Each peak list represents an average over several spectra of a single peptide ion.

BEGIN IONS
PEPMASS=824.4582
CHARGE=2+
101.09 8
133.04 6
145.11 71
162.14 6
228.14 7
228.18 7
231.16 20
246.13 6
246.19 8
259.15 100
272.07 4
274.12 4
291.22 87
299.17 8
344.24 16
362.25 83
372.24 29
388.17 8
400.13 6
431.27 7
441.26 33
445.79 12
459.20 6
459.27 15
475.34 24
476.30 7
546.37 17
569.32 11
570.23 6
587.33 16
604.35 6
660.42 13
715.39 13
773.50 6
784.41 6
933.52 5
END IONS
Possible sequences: {"(itraq4)-NLSQQC(cam)LNALAK(itraq4)": 0.99}
Modifications: an iTRAQ 4-plex tag on the N-terminus, carbamidomethylation on C6 and an iTRAQ 4-plex tag on K12
Elemental formula: C64[13C]6H122N20[15N]2O21S
Theoretical neutral mass: 1646.9018 Da
Intensity explained: 88%
Cleavages seen: 11 of 11
Peak labels: y1 at 291.22 | y2 at 362.25 | y3 at 475.34 | y4 at 546.37 | y5 at 660.42 | y6 at 773.50 | b1 at 259.15 | b2 at 372.24 | b3 at 459.27 | b4 at 587.33 | b5 at 715.39 | b3-18 at 441.26 | b4-18 at 569.32 | a1 at 231.16 | a2 at 344.24 | a3 at 431.27 | internal LN at 228.14 | internal C(cam)L-28 at 246.13 | internal C(cam)L at 274.12 | internal LNA at 299.17 | internal C(cam)LN at 388.17 | internal C(cam)LNA at 459.20 | imm C(cam) at 133.04 | cleaved tag at 145.11

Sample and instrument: The material is from Arabidopsis thaliana. These are HCD spectra.